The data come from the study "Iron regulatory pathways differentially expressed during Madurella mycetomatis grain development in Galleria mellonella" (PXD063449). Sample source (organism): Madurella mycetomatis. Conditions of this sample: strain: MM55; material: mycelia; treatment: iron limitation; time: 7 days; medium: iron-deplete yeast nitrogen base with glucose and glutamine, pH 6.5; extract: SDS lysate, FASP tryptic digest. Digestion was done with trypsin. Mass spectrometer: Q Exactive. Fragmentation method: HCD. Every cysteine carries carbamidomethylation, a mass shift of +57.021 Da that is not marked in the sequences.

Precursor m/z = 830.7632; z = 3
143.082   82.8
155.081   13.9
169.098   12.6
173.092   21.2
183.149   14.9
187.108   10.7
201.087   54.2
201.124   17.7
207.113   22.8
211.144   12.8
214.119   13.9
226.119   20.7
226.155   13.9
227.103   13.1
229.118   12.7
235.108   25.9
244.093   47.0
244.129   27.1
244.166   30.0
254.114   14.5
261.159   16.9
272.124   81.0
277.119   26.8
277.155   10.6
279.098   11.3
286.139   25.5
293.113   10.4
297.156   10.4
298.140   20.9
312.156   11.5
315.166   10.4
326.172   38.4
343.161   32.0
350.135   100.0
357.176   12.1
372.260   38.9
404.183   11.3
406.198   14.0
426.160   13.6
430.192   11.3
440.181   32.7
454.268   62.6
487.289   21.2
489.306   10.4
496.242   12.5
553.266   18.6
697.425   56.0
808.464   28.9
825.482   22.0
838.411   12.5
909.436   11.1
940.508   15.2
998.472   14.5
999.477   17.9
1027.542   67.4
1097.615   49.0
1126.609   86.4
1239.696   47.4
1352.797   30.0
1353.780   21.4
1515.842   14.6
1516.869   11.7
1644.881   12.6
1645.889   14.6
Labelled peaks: 244.166 y2 +PK; 372.260 y3 +K; 487.289 y4 +D; 697.425 y6 +PI; 825.482 y7 +Q; 940.508 y8 +D; 1027.542 y9 +S; 1126.609 y10 +V; 1239.696 y11 +I; 1515.842 y13 +YL; 1644.881 y14 +E; 143.082 b2 +AA; 272.124 b3 +E; 343.161 b4 +A; 226.155 y2-H2O; 808.464 y7-NH3; 254.114 b3-H2O; 244.129 a3; 315.166 a4; 169.098 VS-H2O internal; 173.092 AE-CO internal; 183.149 PI-CO internal; 187.108 VS internal; 201.087 AE internal; 201.124 DL-CO internal; 211.144 PI internal; 226.119 QP internal; 229.118 DL internal; 244.093 DQ internal; 261.159 LF internal; 277.119 FE internal; 277.155 YL internal; 286.139 GDL internal; 293.113 EY internal; 326.172 PID internal; 357.176 AGDL internal; 406.198 EYL internal; 430.192 VSDQ internal; 440.181 FEY internal; 454.268 PIDK internal; 489.306 YLIV internal; 553.266 LFEY internal; 1645.889 y14 iso1
Leading candidate: AAEAAGDLFEYLIVSDQPIDKPK [high]
PTMs: none
Molecular formula: C113H176N26O37
Precursor mass error: -0.5 ppm
Matched intensity: 73%
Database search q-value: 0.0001
Protein match: Coiled-coil domain-containing protein 47 (MMYC01_203123, A0A175W7P7)
Protein's organism: Madurella mycetomatis
Order taken from the database: A5-F9, Y11-L12, P18-I19, P22-K23